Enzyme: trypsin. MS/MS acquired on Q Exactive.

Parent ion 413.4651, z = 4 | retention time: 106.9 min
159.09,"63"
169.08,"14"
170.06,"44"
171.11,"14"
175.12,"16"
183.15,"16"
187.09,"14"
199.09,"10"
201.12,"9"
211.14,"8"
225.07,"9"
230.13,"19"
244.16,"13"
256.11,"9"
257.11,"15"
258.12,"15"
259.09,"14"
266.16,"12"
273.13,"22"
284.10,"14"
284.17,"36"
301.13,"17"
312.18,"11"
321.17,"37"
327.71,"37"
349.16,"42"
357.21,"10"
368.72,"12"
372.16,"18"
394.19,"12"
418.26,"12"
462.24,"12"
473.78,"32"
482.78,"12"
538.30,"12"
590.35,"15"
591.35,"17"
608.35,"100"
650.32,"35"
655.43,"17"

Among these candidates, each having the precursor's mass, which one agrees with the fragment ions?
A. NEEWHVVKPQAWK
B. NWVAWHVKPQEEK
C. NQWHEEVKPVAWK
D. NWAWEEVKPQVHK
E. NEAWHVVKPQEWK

Option D.

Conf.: 0.99
Fragment ions: 284.17: y2 | 608.35: y5 | 368.72: y6 2+ | 418.26: y7 2+ | 482.78: y8 2+ | 301.13: b2 | 372.16: b3 | 266.16: y2-H2O | 473.78: y8-H2O 2+ | 538.30: y9-H2O 2+ | 284.10: b2-NH3 | 273.13: a2 | 230.13: int WA-CO | 258.12: int WA | 259.09: int EE | 462.24: int PQVH | 159.09: imm. W